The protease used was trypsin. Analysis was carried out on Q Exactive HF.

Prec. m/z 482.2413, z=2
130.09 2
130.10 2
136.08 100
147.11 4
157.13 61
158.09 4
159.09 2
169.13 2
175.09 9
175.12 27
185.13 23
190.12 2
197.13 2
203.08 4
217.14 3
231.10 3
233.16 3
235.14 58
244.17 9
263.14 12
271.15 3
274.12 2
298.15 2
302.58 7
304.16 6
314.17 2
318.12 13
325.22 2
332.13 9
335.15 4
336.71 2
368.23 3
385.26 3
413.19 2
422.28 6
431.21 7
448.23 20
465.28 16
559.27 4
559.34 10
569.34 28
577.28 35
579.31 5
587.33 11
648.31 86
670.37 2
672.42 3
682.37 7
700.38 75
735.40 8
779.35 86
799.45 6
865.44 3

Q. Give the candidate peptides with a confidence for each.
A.
* ALMAELC(cam)R (99%)

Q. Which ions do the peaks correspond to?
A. a2 at 157.13 | y1-NH3 at 158.09 | internal-MA-CO at 175.09 | y1 at 175.12 | b2 at 185.13 | internal-MA at 203.08 | internal-LC(cam) at 274.12 | internal-AEL at 314.17 | y2-NH3 at 318.12 | internal-MAE at 332.13 | y2 at 335.15 | y3-NH3 at 431.21 | y3 at 448.23 | y4-H2O at 559.27 | y4 at 577.28 | y5 at 648.31 | y6 at 779.35
Probable co-eluting peptide: YVMSPPIR/2 at m/z 481.76, with b2 at 263.14 | y3 at 385.26 | y5 at 569.34 | y6 at 700.38 | y7 at 799.45